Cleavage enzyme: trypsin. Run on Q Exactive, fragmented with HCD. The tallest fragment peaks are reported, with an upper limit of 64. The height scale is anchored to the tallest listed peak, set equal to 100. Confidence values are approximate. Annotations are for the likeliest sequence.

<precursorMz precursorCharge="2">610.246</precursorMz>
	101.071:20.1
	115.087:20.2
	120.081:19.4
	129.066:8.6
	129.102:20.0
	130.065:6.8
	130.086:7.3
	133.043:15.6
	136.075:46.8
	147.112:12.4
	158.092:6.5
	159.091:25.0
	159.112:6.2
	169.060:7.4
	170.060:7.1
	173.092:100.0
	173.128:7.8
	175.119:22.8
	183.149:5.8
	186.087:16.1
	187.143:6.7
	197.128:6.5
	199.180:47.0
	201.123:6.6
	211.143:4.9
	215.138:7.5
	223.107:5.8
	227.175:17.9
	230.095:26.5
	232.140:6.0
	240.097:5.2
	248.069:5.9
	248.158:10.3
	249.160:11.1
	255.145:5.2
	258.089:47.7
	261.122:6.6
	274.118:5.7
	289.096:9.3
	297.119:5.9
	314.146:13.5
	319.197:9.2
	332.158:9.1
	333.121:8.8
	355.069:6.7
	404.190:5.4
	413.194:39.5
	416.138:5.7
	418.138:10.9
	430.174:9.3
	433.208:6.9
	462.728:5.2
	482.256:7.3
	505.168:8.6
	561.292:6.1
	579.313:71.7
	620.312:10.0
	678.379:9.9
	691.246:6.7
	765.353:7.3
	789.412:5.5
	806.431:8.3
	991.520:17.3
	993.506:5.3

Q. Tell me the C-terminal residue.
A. Glycine [G].

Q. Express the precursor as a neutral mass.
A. A neutral mass of 1218.477 Da follows from (m/z − 1.00728) × 2.

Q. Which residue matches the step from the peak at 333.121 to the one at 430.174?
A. The interval measures 97.053 and matches proline (P), residue mass 97.053.

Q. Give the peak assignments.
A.
imm. Q: 101.071
imm. C(cam): 133.043
imm. W: 159.091
y2: 173.092
b2: 274.118
y3: 333.121
b3-H2O: 416.138
y4: 430.174
b5: 691.246

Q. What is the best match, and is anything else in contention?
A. WSC(cam)QEVPC(cam)PG
Reliability: 99%

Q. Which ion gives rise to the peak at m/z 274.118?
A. The peak at m/z 274.118 is assigned to b2, which represents the first 2 residues (WS), charge 1+.

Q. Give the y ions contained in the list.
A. y2, y3 and y4.

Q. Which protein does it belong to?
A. Mucin-5AC (MUC5AC, P98088, Homo sapiens), residues 423 to 432.

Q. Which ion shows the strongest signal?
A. The ion y2 gives the peak at m/z 173.092; it corresponds to the last 2 residues (PG), charge 1+.